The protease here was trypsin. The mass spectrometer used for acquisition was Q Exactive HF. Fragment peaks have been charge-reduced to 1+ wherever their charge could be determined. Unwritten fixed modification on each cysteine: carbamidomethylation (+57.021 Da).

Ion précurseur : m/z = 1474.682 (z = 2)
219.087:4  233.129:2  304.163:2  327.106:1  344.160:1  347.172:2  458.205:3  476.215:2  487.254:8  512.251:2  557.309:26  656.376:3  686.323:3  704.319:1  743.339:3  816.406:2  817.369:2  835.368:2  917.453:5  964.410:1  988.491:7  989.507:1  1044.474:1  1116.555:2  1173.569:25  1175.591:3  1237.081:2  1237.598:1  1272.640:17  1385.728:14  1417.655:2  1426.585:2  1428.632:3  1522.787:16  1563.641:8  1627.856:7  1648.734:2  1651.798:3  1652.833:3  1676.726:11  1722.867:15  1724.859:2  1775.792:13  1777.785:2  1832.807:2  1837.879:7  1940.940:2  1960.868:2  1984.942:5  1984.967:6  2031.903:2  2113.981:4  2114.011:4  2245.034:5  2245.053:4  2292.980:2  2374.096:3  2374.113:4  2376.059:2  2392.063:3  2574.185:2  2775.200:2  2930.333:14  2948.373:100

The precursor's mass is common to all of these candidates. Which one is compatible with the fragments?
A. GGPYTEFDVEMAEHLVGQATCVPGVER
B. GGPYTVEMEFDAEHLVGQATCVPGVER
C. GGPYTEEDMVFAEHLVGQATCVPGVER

B, sequence GGPYTVEMEFDAEHLVGQATCVPGVER.

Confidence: 0.99
Annotated peaks: precursor+ = 2948.37 | y5+ = 557.31 | y11+ = 1173.57 | y12+ = 1272.64 | y14+ = 1522.79 | y16+ = 1722.87 | y13+ = 1385.73 | b16+ = 1775.79 | b15+ = 1676.73 | b14+ = 1563.64 | y9+ = 988.49 | y17+ = 1837.88 | y18+ = 1984.97 | y8+ = 917.45 | y20+ = 2245.03 | y19+ = 2114.01 | y15+ = 1651.80 | y6+ = 656.38 | y21+ = 2374.10 | b5-H2O+ = 458.21 | b7-H2O+ = 686.32 | b22+ = 2392.06 | b18+ = 1960.87 | a15+ = 1648.73 | b5+ = 476.22 | y23+ = 2574.19 | b21+ = 2292.98 | b8+ = 835.37 | y7+ = 816.41 | b17+ = 1832.81 | y22++ = 1237.08 | y10+ = 1116.56 | y2+ = 304.16 | y25++ = 1417.66 | b19+ = 2031.90 | b13+ = 1426.59 | b8-H2O+ = 817.37 | b7+ = 704.32 | b9+ = 964.41